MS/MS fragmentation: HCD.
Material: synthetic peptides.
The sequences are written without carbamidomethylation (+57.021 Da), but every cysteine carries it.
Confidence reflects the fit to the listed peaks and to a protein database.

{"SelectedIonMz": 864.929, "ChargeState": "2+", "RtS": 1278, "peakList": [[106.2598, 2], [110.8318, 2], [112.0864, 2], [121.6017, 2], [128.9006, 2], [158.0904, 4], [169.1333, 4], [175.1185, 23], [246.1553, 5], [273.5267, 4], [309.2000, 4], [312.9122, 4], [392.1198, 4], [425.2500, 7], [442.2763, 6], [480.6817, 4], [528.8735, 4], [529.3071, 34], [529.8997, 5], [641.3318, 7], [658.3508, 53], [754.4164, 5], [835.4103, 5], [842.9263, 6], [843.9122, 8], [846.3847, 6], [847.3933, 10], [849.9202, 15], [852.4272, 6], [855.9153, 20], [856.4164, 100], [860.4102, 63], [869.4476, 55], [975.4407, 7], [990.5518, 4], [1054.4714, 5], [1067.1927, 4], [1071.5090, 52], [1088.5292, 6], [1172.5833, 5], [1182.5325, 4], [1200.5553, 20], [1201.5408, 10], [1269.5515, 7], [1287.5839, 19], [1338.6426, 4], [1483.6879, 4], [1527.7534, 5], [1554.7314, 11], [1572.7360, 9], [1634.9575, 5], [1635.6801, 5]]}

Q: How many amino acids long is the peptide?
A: 15 residues.

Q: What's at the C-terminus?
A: R, arginine.

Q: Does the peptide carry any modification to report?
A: None.

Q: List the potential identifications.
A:
- RVQQEIDSDESPVAR, probability 0.99

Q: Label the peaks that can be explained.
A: 112.0864 -> imm R-NH3, 158.0904 -> y1-NH3, 175.1185 -> y1, 246.1553 -> y2, 425.2500 -> y4-NH3, 442.2763 -> y4, 529.3071 -> y5, 641.3318 -> b5, 658.3508 -> y6, 754.4164 -> b6, 852.4272 -> b7-NH3, 855.9153 -> precursor-H2O++, 856.4164 -> precursor-NH3++, 860.4102 -> y8, 869.4476 -> b7, 975.4407 -> y9, 1054.4714 -> b9-NH3, 1071.5090 -> b9, 1088.5292 -> y10, 1182.5325 -> b10-H2O, 1200.5553 -> b10, 1269.5515 -> b11-H2O, 1287.5839 -> b11, 1483.6879 -> b13, 1554.7314 -> b14, 1572.7360 -> y14